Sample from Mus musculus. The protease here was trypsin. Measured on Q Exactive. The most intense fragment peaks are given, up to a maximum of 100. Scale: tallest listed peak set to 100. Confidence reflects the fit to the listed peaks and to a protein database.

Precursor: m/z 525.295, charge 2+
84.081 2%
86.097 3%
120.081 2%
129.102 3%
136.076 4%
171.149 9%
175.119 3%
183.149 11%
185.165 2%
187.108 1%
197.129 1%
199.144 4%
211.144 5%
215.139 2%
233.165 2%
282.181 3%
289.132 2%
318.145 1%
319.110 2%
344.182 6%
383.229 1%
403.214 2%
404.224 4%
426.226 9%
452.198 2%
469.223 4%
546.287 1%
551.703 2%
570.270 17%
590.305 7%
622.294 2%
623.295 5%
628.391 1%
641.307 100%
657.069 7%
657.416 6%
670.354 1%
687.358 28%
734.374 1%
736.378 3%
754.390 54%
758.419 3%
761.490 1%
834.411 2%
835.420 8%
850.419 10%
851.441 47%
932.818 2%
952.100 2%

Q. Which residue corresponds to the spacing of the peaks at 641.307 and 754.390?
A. Delta = 113.083; match: leucine or isoleucine (L/I) (residue mass 113.084).

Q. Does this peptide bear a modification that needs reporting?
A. No modification to report.

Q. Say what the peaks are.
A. 175.119: y1+, 469.223: y3+, 570.270: y4+, 641.307: y5+, 754.390: y6+, 851.441: y7+, 426.226: y7++, 199.144: b2+, 289.132: y2-NH3+, 452.198: y3-NH3+, 623.295: y5-H2O+, 736.378: y6-H2O+, 834.411: y7-NH3+, 171.149: a2+, 183.149: PL-CO internal, 197.129: VP internal, 211.144: PL internal, 282.181: PLA internal, 383.229: PLAT internal, 86.097: Imm-L/I, 136.076: Imm-Y

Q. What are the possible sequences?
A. VVPLATYMR (confidence 99%)

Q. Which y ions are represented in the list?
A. y1, y3, y4, y5, y6 and y7.